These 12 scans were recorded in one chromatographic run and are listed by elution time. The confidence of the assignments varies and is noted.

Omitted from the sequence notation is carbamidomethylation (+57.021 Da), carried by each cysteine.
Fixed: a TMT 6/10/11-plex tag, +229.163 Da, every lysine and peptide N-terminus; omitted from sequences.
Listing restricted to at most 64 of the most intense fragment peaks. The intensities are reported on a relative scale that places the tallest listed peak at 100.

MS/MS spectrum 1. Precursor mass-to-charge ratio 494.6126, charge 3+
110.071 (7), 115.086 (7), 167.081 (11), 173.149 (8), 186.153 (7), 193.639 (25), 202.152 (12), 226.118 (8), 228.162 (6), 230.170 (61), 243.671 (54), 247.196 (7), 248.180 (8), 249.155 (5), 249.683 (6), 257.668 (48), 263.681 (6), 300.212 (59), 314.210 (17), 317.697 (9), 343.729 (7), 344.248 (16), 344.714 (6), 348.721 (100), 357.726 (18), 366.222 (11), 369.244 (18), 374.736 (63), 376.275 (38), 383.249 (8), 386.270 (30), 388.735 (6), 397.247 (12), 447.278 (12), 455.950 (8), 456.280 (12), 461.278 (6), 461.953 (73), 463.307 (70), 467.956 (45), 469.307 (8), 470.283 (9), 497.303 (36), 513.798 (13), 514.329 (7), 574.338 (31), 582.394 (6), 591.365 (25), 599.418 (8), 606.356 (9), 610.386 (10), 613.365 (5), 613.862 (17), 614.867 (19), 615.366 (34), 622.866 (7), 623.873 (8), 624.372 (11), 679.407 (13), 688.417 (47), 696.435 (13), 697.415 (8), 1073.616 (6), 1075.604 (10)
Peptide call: RQLS[+79.9663]PQSK
How sure: 99%
Precursor error: -0.6 ppm; Intensity explained: 52%; Source protein: Zinc finger CCCH domain-containing protein 18 (ZC3H18, Q86VM9)
Assignments: 193.639: b1 2+, 226.118: PQ internal, 230.170: intact tag, 249.155: b2-NH3 2+, 257.668: b2 2+, 314.210: b3 2+, 344.714: y4 2+, 348.721: b4-H3PO4 2+, 376.275: y1, 386.270: b1, 397.247: b5-H3PO4 2+, 461.278: b6-H3PO4 2+, 461.953: precursor-H3PO4 3+, 463.307: y2, 497.303: b2-NH3, 514.329: b2, 574.338: y3-NH3, 591.365: y3, 599.418: a3, 610.386: b3-NH3, 688.417: y4, 696.435: b4-H3PO4

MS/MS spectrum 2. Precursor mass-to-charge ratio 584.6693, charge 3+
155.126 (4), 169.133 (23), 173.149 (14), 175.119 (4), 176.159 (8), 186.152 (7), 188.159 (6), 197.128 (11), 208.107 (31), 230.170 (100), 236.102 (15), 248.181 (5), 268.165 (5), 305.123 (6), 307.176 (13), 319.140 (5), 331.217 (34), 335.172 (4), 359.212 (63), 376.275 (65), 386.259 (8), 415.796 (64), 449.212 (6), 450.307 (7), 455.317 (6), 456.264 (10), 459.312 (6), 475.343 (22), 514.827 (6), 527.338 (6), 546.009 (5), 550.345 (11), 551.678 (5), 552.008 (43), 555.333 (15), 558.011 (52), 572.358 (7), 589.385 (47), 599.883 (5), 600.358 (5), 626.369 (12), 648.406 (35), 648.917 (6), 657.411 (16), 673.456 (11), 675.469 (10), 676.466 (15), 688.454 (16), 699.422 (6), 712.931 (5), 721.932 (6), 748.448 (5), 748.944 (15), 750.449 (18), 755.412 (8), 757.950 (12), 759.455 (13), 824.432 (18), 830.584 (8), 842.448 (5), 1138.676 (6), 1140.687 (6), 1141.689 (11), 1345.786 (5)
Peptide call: EPVAES[+79.9663]PKK
How sure: 99%
Precursor error: +1.2 ppm; Intensity explained: 54%; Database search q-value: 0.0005; Source protein: Leukocyte receptor cluster member 8 (LENG8, Q96PV6)
Assignments: 169.133: PV-CO internal, 197.128: PV internal, 230.170: intact tag, 268.165: PVA internal, 331.217: a1, 359.212: b1, 376.275: y1, 415.796: y3 2+, 450.307: y4-H3PO4 2+, 455.317: PK internal, 456.264: b2, 514.827: y5-H3PO4 2+, 527.338: a3, 550.345: y6-H3PO4 2+, 552.008: precursor-H3PO4 3+, 555.333: b3, 599.883: y7-H3PO4 2+, 626.369: b4, 648.406: y8-H3PO4 2+, 755.412: b5, 824.432: b6-H3PO4, 830.584: y3

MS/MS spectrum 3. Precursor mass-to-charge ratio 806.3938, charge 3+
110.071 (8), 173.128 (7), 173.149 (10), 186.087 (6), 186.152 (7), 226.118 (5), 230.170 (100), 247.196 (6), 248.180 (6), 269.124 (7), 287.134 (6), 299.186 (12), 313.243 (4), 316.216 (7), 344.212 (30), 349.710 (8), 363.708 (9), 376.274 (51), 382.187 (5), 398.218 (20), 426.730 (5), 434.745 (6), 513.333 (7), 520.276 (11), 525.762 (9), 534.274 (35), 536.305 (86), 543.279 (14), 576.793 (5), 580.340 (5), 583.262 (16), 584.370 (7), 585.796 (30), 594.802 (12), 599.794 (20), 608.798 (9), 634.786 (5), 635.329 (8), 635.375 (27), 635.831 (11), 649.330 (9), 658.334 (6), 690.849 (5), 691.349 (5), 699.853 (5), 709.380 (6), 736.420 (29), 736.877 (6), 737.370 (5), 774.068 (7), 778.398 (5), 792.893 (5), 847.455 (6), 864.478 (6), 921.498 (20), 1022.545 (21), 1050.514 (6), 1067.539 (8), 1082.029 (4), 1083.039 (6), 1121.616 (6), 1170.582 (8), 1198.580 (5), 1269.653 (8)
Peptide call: NPRES[+79.9663]TGNMVTGQTVCK
How sure: 95%
Precursor error: -2.1 ppm; Intensity explained: 66%; Source protein: Condensin complex subunit 1 (NCAPD2, Q15021)
Assignments: 186.087: GQ internal, 230.170: intact tag, 269.124: TGQ-H2O internal, 287.134: TGQ internal, 299.186: b3 2+, 316.216: a1, 344.212: b1, 363.708: b4 2+, 376.274: y1, 398.218: b5-H3PO4 2+, 534.274: b8-H3PO4 2+, 536.305: y2, 580.340: b3-NH3, 583.262: b8 2+, 599.794: b9-H3PO4 2+, 635.375: y3, 649.330: b10-H3PO4 2+, 699.853: b11-H3PO4 2+, 709.380: b4-NH3, 736.420: y4, 847.455: y5-NH3, 864.478: y5, 921.498: y6, 1022.545: y7, 1067.539: b8-H3PO4, 1121.616: y8, 1198.580: b9-H3PO4

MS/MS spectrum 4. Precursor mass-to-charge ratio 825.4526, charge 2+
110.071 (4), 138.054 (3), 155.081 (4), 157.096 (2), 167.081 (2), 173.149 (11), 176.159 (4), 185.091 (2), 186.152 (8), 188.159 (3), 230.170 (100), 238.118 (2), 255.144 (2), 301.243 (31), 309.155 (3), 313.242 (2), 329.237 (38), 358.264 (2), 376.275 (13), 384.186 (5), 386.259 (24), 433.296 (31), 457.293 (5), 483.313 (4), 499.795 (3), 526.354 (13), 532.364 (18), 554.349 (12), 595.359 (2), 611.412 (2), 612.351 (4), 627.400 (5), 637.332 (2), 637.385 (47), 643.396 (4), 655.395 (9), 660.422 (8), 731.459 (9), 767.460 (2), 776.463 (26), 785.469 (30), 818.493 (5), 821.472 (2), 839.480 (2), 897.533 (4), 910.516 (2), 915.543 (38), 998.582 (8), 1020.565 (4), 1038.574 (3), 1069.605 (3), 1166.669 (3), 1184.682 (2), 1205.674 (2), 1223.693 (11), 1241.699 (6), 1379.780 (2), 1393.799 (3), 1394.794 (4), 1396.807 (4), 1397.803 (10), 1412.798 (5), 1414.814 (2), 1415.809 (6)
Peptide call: VGPAT[+79.9663]PSAQVGK
How sure: 99%
Precursor error: -3.0 ppm; Intensity explained: 75%; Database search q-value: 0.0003; Source protein: Treacle protein (TCOF1, Q13428)
Assignments: 155.081: GP internal, 157.096: VG internal, 167.081: PS-H2O internal, 185.091: PS internal, 230.170: intact tag, 301.243: a1, 329.237: b1, 358.264: a2, 376.275: y1, 384.186: PSAQ internal, 386.259: b2, 433.296: y2, 483.313: b3, 499.795: y8-H3PO4 2+, 526.354: a4, 532.364: y3, 554.349: b4, 612.351: y11-H3PO4 2+, 637.385: b5-H3PO4, 643.396: y4-NH3, 660.422: y4, 731.459: y5, 776.463: precursor-H3PO4 2+, 818.493: y6, 821.472: b7-H3PO4, 897.533: y7-H2O, 915.543: y7, 998.582: y8-H3PO4, 1020.565: b9-H3PO4, 1166.669: y10-H3PO4, 1223.693: y11-H3PO4

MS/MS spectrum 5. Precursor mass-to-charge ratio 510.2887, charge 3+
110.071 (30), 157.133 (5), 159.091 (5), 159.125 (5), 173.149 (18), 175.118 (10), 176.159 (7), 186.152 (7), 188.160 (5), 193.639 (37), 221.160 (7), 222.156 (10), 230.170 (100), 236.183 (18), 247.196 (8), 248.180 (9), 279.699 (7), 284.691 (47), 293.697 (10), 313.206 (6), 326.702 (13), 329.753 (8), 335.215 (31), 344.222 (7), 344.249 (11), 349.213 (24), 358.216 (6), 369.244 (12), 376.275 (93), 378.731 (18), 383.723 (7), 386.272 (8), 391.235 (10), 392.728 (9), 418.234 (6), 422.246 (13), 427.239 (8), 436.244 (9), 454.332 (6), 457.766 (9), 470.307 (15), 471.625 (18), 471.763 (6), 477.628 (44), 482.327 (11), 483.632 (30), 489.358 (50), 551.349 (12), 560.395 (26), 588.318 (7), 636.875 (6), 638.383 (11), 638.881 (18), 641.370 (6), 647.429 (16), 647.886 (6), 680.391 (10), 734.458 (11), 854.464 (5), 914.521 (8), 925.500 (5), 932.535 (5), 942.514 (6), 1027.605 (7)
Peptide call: RLS[+79.9663]ESSALK
How sure: 98%
Precursor error: +1.0 ppm; Intensity explained: 50%; Source protein: ATPase WRNIP1 (WRNIP1, Q96S55)
Assignments: 193.639: b1 2+, 230.170: intact tag, 284.691: b3-H3PO4 2+, 349.213: b4-H3PO4 2+, 376.275: y1, 386.272: b1, 392.728: b5-H3PO4 2+, 436.244: b6-H3PO4 2+, 471.763: b7-H3PO4 2+, 477.628: precursor-H3PO4 3+, 482.327: b2-NH3, 489.358: y2, 560.395: y3, 647.429: y4, 734.458: y5, 942.514: b7-H3PO4

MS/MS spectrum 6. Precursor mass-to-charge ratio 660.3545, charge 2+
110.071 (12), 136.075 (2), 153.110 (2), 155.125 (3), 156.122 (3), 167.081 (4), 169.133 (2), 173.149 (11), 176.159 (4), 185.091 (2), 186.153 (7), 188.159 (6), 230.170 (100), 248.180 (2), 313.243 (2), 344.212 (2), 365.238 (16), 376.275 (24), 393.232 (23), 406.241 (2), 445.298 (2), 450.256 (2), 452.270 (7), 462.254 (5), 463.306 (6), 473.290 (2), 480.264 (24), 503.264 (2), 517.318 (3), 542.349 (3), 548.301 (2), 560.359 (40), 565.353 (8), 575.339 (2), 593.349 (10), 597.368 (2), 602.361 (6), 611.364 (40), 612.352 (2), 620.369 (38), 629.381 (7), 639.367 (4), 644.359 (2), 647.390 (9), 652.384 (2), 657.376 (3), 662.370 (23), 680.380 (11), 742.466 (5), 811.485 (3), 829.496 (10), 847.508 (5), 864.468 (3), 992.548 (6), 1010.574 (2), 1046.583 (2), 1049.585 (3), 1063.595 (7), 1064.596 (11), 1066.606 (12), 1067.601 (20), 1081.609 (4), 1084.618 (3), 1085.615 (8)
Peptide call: YSLS[+79.9663]PSK
How sure: 99%
Precursor error: +0.4 ppm; Intensity explained: 61%
Assignments: 136.075: Imm-Y, 167.081: PS-H2O internal, 185.091: PS internal, 230.170: intact tag, 365.238: a1, 376.275: y1, 393.232: b1, 445.298: y2-H2O, 452.270: a2, 462.254: b2-H2O, 463.306: y2, 480.264: b2, 542.349: y3-H2O, 560.359: y3, 565.353: a3, 575.339: b3-H2O, 593.349: b3, 611.364: precursor-H3PO4 2+, 629.381: y4-H3PO4, 662.370: b4-H3PO4, 742.466: y5-H3PO4, 829.496: y6-H3PO4

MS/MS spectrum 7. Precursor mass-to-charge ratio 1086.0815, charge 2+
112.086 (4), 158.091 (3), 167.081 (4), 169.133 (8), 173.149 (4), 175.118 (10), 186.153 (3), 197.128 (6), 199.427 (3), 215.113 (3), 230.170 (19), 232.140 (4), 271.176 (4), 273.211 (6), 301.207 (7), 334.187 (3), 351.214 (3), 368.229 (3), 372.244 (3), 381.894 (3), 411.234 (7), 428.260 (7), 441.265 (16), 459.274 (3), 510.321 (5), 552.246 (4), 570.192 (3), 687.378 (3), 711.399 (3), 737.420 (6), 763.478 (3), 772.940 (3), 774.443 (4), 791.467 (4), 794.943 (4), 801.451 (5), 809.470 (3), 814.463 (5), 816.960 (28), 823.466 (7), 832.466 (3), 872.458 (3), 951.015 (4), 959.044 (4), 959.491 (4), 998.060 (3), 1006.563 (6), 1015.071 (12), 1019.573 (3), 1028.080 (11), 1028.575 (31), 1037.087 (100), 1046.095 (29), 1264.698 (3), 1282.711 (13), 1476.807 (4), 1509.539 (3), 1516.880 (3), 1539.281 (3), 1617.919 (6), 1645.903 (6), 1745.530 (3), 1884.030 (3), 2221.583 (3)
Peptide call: AAS[+79.9663]PPRPLLSNASATPVGR
How sure: 99%
Precursor error: +1.0 ppm; Intensity explained: 58%; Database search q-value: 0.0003; Source protein: Anillin (ANLN, Q9NQW6)
Assignments: 112.086: Imm-R-NH3, 158.091: y1-NH3, 169.133: PV-CO internal, 175.118: y1, 197.128: PV internal, 215.113: y2-NH3, 230.170: intact tag, 232.140: y2, 273.211: a1, 301.207: b1, 351.214: PPR internal, 372.244: b2, 411.234: y4-NH3, 428.260: y4, 441.265: b3-H3PO4, 687.378: y7, 711.399: y14-NH3 2+, 737.420: b13-H3PO4 2+, 772.940: b14-H3PO4 2+, 791.467: b6-H3PO4, 816.960: y16 2+, 823.466: b15-H3PO4 2+, 872.458: y9, 959.491: y10, 1037.087: precursor-H3PO4 2+, 1264.698: y13-H2O, 1282.711: y13

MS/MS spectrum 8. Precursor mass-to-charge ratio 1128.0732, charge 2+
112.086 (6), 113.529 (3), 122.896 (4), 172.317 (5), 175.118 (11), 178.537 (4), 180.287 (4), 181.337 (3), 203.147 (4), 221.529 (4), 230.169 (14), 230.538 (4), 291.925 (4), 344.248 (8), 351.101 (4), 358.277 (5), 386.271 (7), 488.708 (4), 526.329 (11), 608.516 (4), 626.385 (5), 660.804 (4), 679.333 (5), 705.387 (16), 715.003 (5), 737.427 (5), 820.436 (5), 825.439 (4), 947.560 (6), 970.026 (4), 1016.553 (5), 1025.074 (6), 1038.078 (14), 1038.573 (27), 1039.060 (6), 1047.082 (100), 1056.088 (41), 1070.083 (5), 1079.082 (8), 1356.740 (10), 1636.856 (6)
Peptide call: RAS[+79.9663]M[+15.9949]QPIQIAEGTGITTR
How sure: 90%
Precursor error: -1.1 ppm; Intensity explained: 22%; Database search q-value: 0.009; Source protein: Nuclear mitotic apparatus protein 1 (NUMA1, Q14980)
Assignments: 112.086: Imm-R-NH3, 175.118: y1, 230.169: intact tag, 358.277: a1, 386.271: b1, 526.329: b3-H3PO4, 705.387: y7, 1079.082: precursor-H3PO4 2+, 1356.740: y13

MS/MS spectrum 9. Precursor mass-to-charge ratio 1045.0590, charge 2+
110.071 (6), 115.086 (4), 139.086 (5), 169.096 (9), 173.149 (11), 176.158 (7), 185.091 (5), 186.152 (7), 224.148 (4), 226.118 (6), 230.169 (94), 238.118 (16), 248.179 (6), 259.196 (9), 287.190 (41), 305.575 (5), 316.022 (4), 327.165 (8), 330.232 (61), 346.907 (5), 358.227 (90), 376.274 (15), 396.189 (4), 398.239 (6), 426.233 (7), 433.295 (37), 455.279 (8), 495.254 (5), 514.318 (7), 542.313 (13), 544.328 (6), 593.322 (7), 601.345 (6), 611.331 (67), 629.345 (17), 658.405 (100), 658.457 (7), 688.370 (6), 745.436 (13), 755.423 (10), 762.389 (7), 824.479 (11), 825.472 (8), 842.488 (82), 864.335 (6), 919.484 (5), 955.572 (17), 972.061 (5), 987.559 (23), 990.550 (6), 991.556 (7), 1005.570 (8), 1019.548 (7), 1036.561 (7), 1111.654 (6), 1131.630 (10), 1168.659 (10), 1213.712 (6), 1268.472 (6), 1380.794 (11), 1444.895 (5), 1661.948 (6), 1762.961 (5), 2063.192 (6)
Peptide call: GAPSS[+79.9663]PATGVLPSPQGK
How sure: 60%
Other contenders: GAPSSPAT[+79.9663]GVLPSPQGK - 40%
Source protein: Nucleoporin NUP188 (NUP188, Q5SRE5)
Assignments, taking the likeliest candidate: 169.096: AP internal, 185.091: PS internal, 226.118: PQ internal, 230.169: intact tag, 259.196: a1, 287.190: b1, 327.165: PATG internal, 330.232: a2, 358.227: b2, 376.274: y1, 426.233: PATGV internal, 433.295: y2, 455.279: b3, 514.318: a4, 542.313: b4, 544.328: y3-NH3, 611.331: b5-H3PO4, 658.405: y4, 745.436: y5, 824.479: y6-H2O, 842.488: y6, 955.572: y7, 1036.561: b10-H3PO4, 1111.654: y9, 1380.794: y12

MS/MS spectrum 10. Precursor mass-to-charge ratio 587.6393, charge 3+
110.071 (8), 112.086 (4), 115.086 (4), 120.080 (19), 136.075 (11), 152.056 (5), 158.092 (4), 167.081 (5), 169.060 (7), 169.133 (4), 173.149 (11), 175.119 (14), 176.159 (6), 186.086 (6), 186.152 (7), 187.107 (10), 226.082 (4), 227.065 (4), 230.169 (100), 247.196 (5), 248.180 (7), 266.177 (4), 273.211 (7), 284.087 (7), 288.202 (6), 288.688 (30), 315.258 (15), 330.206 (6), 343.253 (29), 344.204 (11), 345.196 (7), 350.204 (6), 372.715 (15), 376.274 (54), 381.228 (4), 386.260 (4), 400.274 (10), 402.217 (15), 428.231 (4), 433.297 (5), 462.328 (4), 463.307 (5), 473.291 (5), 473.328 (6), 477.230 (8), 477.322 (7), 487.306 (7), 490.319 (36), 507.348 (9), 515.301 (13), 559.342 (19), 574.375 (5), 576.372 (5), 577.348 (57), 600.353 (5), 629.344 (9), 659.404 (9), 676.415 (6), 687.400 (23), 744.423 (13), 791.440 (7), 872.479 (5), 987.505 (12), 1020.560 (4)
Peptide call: LFS[+79.9663]QGQDVSNK
How sure: 99%
Precursor error: +2.8 ppm; Intensity explained: 55%; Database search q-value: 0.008; Source protein: Afadin (AFDN, P55196)
Assignments: 120.080: Imm-F, 158.092: QG-CO internal, 186.086: QG internal, 187.107: VS internal, 230.169: intact tag, 315.258: a1, 343.253: b1, 376.274: y1, 462.328: a2, 473.291: y2-NH3, 490.319: b2, 559.342: b3-H3PO4, 577.348: y3, 676.415: y4, 687.400: b4-H3PO4, 744.423: b5-H3PO4, 791.440: y5, 872.479: b6-H3PO4, 987.505: b7-H3PO4

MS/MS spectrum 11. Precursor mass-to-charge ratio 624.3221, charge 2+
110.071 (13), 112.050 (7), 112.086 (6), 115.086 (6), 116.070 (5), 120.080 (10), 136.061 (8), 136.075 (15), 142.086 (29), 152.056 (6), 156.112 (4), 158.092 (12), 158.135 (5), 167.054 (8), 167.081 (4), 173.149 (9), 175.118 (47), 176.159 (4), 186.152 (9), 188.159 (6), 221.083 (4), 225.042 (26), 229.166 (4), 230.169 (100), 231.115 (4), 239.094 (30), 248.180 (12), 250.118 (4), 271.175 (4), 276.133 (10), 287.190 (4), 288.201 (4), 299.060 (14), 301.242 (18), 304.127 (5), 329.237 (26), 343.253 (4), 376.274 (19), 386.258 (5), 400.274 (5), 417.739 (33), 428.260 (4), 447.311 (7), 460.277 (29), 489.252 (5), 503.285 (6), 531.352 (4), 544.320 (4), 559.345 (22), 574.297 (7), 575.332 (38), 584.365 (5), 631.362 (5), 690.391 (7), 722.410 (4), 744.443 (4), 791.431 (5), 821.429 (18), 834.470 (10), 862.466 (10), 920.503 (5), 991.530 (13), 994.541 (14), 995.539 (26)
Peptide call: VMVYS[+79.9663]ALR
How sure: 99%
Precursor error: -4.1 ppm; Intensity explained: 47%; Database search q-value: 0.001; Source protein: Gamma-secretase subunit APH-1A (APH1A, Q96BI3)
Assignments: 112.086: Imm-R-NH3, 136.075: Imm-Y, 158.092: y1-NH3, 175.118: y1, 230.169: intact tag, 271.175: y2-NH3, 288.201: y2, 301.242: a1, 329.237: b1, 428.260: y4-H3PO4, 460.277: b2, 531.352: a3, 559.345: b3, 575.332: precursor-H3PO4 2+, 690.391: y6-H3PO4, 722.410: b4, 791.431: b5-H3PO4, 821.429: y7-H3PO4, 862.466: b6-H3PO4

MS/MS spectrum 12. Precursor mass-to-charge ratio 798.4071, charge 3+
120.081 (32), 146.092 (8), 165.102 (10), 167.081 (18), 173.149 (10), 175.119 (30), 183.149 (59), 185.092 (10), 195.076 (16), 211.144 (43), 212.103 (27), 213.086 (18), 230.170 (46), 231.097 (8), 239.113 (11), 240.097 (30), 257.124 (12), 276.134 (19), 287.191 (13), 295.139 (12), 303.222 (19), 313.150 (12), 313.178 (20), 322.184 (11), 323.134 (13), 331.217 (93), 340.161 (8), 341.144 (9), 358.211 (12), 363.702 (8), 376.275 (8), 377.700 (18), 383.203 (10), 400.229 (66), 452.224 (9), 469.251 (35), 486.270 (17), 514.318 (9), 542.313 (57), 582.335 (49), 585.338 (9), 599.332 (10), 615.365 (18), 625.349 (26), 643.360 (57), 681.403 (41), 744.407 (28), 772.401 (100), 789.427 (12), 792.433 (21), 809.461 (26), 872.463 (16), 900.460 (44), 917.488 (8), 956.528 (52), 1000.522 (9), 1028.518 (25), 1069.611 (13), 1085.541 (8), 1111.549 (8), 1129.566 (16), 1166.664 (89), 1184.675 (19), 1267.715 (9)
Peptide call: TPNTEQQTPLFQVIS[+79.9663]PQR
How sure: 99%
Precursor error: +0.2 ppm; Intensity explained: 80%; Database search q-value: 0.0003; Source protein: mRNA-decapping enzyme 1B (DCP1B, Q8IZD4)
Assignments: 120.081: Imm-F, 175.119: y1, 183.149: PL-CO internal, 211.144: PL internal, 212.103: PN internal, 213.086: TE-H2O internal, 230.170: intact tag, 231.097: TE internal, 257.124: QQ internal, 276.134: FQ internal, 295.139: PNT-H2O internal, 303.222: a1, 313.150: PNT internal, 331.217: b1, 358.211: PLF internal, 383.203: y3-NH3, 400.229: y3, 469.251: y4-H3PO4, 486.270: PLFQ internal, 514.318: a3, 542.313: b3, 582.335: y5-H3PO4, 585.338: PLFQV internal, 615.365: a4, 625.349: b4-H2O, 643.360: b4, 681.403: y6-H3PO4, 744.407: a5, 772.401: b5, 809.461: y7-H3PO4, 872.463: a6, 900.460: b6, 956.528: y8-H3PO4, 1000.522: a7, 1028.518: b7, 1069.611: y9-H3PO4, 1111.549: b8-H2O, 1129.566: b8, 1166.664: y10-H3PO4, 1267.715: y11-H3PO4

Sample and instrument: This sample is of Homo sapiens origin. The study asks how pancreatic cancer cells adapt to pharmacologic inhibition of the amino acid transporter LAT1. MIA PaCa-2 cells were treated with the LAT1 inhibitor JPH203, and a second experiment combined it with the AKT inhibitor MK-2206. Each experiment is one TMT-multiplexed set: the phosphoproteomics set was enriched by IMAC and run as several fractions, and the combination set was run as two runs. Protease: trypsin. Source instrument: Q Exactive.